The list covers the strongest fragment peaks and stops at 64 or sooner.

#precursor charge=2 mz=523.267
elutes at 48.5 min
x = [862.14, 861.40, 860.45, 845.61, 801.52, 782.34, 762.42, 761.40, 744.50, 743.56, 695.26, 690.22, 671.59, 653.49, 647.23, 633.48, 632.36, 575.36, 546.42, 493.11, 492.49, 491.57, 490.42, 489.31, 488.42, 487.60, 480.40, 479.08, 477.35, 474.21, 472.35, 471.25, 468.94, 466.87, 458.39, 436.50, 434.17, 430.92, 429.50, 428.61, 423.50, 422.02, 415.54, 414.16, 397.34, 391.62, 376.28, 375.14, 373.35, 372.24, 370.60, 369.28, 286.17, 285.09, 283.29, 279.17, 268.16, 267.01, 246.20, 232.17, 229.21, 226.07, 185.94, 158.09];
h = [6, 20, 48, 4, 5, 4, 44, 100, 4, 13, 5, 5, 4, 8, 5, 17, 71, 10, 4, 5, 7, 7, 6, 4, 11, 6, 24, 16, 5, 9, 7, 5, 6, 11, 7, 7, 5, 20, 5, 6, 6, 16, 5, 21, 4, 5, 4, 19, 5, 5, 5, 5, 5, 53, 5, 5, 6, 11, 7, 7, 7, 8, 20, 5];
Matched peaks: {"761.40": "y_7", "632.36": "y_6", "285.09": "b_3", "860.45": "y_8", "762.42": "y_7 isotope", "414.16": "b_4", "430.92": "y_8(2+)", "185.94": "b_2", "861.40": "y_8 isotope", "375.14": "y_3", "633.48": "y_6 isotope", "267.01": "b_3-18", "575.36": "y_5", "474.21": "y_4", "246.20": "y_2", "471.25": "b_5", "782.34": "b_8-18", "376.28": "y_3 isotope"}
Assignment: NAVEGTVEAR [99%]
Molecular formula: C42H72N14O17
Calculated mass: 1044.5200 Da
Bonds covered: 7 of 9
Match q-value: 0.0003
Measured neutral mass: 1044.519 Da
Order taken from the database: N1-A2, A9-R10

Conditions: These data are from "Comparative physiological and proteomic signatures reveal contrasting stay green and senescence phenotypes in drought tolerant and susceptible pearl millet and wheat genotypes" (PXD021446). Organisms in this study: Triticum aestivum and [Pennisetum] glaucum subsp. monodii. Recorded for this sample: extract: total protein, SDS-PAGE pre-fractionated, in-gel tryptic digest. Peptides were produced with trypsin as the protease. The measurements used LTQ Orbitrap Elite as the mass spectrometer and CID for fragmentation. Expect fragment mass errors of up to 0.5 m/z.